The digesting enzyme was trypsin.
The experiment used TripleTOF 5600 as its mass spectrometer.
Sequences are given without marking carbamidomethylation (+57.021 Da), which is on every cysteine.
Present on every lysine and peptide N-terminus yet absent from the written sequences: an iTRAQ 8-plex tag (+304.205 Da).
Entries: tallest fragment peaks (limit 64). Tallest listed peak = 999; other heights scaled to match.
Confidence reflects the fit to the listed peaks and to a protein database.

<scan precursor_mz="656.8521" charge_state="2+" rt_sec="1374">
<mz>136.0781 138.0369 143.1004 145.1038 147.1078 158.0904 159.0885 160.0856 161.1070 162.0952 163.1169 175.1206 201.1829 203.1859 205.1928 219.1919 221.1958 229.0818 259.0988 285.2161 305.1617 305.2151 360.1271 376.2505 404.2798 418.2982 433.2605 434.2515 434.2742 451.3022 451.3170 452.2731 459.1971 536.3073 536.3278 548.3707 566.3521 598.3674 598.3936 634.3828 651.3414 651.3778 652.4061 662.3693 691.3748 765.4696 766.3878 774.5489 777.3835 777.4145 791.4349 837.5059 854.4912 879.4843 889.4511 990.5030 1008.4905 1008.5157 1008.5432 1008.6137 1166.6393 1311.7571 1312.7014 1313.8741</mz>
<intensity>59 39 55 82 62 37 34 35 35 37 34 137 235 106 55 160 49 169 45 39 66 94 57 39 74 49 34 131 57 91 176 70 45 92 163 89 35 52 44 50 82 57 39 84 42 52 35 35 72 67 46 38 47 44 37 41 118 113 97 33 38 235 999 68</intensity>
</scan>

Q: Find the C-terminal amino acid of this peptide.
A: Arginine, written R.

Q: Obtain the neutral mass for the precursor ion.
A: 1311.690 Da = 2 × (m/z − 1.00728).

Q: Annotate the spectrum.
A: y4 = 536.3278, y1 = 175.1206, b1 = 434.2515, tag ion = 305.2151, b3 = 662.3693, y5 = 651.3414, b4 = 777.3835, y2-NH3 = 305.1617, a3 = 634.3828, y1-NH3 = 158.0904, y6 = 766.3878

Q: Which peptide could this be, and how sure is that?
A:
#1 EIDDLTFR - 99%

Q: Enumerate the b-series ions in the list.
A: b1, b3 and b4.